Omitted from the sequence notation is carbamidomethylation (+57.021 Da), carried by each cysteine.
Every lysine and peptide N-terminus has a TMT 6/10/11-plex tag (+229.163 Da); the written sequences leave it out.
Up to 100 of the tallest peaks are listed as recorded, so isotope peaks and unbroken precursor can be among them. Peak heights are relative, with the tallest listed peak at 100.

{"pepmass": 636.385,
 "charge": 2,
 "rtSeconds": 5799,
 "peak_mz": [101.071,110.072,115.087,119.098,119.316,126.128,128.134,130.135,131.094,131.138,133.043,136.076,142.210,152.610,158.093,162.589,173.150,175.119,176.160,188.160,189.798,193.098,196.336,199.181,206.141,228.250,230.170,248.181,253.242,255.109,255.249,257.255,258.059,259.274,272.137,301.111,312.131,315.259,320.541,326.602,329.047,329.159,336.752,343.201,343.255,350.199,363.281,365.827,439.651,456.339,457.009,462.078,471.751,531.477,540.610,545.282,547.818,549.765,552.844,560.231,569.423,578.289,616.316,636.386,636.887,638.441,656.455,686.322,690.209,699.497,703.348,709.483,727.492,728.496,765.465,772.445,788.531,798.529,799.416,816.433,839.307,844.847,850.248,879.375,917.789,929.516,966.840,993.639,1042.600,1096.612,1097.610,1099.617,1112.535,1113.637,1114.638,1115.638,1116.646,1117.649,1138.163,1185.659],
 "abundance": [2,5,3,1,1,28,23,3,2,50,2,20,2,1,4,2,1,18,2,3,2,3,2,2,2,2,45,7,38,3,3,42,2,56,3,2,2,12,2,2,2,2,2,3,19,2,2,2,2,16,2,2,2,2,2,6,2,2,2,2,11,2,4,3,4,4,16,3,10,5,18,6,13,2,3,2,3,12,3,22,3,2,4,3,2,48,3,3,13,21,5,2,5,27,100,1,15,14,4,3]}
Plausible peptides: {"ILISAAQGNR": 0.99}
Modifications: only the fixed ones
Formula: C52[13C]4H99N16[15N]O16
Matched intensity: 45%
Bond coverage: 7 of 9
Residues the ladder does not order: Q7-N9
Assigned peaks:
- Imm-Q, 101.071
- tag reporter, 126.128
- tag reporter, 128.134
- tag reporter, 130.135
- tag reporter, 131.138
- y1-NH3, 158.093
- y1, 175.119
- whole tag, 230.170
- y2-NH3, 272.137
- a1, 315.259
- y3-NH3, 329.159
- int(ISAA), 343.201
- b1, 343.255
- b2, 456.339
- y5, 545.282
- b3, 569.423
- y6, 616.316
- prec++, 636.386
- b4-H2O, 638.441
- b4, 656.455
- y7-NH3, 686.322
- a5, 699.497
- y7, 703.348
- b5-H2O, 709.483
- b5, 727.492
- b5 iso1, 728.496
- b6, 798.529
- y8, 816.433
- y9, 929.516

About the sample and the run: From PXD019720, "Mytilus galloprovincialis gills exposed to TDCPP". The sample was prepared from Mytilus galloprovincialis. Experimental condition: run type: fraction series; material: gills; mixed conditions: control, solvent control (acetone) and TDCPP 10 µg/L at 7 and 28 days; extract: high pH reversed-phase peptide fraction; fraction: fraction 8. The proteins underwent trypsin digestion. The measurements were made on LTQ Orbitrap Elite.